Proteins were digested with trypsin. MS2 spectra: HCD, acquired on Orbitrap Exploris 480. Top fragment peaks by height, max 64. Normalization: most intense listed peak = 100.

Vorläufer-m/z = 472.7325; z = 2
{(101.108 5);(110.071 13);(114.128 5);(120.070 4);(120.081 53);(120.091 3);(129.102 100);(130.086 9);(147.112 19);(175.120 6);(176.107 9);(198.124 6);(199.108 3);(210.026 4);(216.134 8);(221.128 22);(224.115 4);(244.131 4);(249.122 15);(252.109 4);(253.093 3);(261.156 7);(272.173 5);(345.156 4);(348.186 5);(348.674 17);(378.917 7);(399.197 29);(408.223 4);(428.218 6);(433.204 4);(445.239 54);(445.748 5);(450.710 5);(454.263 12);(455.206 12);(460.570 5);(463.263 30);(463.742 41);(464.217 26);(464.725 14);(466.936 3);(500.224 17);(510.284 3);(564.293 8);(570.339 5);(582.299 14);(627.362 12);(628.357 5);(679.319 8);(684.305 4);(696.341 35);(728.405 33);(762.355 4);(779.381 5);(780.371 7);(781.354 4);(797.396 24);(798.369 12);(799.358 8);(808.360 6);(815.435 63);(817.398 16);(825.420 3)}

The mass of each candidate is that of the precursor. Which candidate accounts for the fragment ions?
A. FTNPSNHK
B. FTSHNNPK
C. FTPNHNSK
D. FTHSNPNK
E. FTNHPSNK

E, namely FTNHPSNK. Matched b and y ions by option: 7 for A, 6 for B, 7 for C, 8 for D and 12 for E.

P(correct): 99%
Peak assignments: 101.108 -> imm K, 110.071 -> imm H, 120.081 -> imm F, 129.102 -> y1-18, 130.086 -> y1-17, 147.112 -> y1, 221.128 -> a2, 224.115 -> int(NH-28), 244.131 -> y2-17, 249.122 -> b2, 252.109 -> int(NH), 261.156 -> y2, 345.156 -> b3-18, 348.186 -> y3, 348.674 -> y6(2+), 399.197 -> y7(2+), 428.218 -> y4-17, 445.239 -> y4, 464.217 -> precursor-17(2+), 500.224 -> b4, 564.293 -> y5-18, 582.299 -> y5, 679.319 -> y6-17, 684.305 -> b6, 696.341 -> y6, 779.381 -> y7-18, 797.396 -> y7